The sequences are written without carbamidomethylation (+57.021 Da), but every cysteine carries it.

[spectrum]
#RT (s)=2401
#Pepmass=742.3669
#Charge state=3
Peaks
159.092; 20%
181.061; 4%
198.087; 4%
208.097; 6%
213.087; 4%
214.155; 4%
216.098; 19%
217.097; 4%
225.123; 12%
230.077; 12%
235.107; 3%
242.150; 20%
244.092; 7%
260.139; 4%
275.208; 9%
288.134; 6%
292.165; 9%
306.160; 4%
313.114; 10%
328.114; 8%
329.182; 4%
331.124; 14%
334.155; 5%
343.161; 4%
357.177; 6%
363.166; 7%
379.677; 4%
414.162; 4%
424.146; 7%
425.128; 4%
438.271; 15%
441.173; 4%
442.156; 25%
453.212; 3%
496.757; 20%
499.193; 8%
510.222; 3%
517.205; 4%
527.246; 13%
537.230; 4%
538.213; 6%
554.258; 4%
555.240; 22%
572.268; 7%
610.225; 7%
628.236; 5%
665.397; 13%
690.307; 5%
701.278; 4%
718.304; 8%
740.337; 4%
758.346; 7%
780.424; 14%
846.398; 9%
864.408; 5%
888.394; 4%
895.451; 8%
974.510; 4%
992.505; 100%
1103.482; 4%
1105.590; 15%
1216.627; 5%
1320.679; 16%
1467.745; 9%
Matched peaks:
275.21 y2 +KK
438.27 y3 +Y
665.40 y5 +NI
780.42 y6 +D
895.45 y7 +D
992.51 y8 +P
496.76 y8++
1105.59 y9 +L
1320.68 y11 +SQ
1467.75 y12 +F
242.15 b2 +IQ
357.18 b3 +D
572.27 b5 +NT
758.35 b6 +W
1216.63 y10-NH3
225.12 b2-NH3
453.21 b4-H2O
554.26 b5-H2O
555.24 b5-NH3
740.34 b6-H2O
888.39 b7-NH3
1103.48 b9-NH3
214.16 a2
329.18 a3
198.09 int NT-H2O
213.09 int PD
216.10 int NT
217.10 int FS-H2O
230.08 int DN
235.11 int FS
244.09 int QD
260.14 int TW-CO
288.13 int TW
292.17 int YK
306.16 int WF-CO
313.11 int DNT-H2O
328.11 int PDD
331.12 int DNT
334.16 int WF
343.16 int DNI
363.17 int FSQ
442.16 int PDDN
517.21 int DNTW
718.30 int PDDNIY
159.09 immonium W
Sequences that fit:
1. IQDNTWFSQLPDDNIYKK, probability 0.99
PTMs: none; Calculated mass: 2224.0800 Da; Mass error: -0.5 ppm; Explained intensity: 83%; Backbone bonds with an ion: 12 of 17; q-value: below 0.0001; Measured neutral mass: 2224.079 Da; Order not shown by the fragments: I1-Q2, N4-T5, S8-Q9, N14-I15

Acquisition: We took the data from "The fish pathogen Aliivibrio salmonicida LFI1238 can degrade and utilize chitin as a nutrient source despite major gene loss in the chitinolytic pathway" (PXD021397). The origin of the sample is Aliivibrio salmonicida LFI1238. The sample: strain: LFI1238; medium: minimal medium with 1% beta-chitin as sole carbon source; time: mid-exponential phase. The digestion used trypsin. The measurements used Q Exactive as the mass spectrometer and HCD for fragmentation.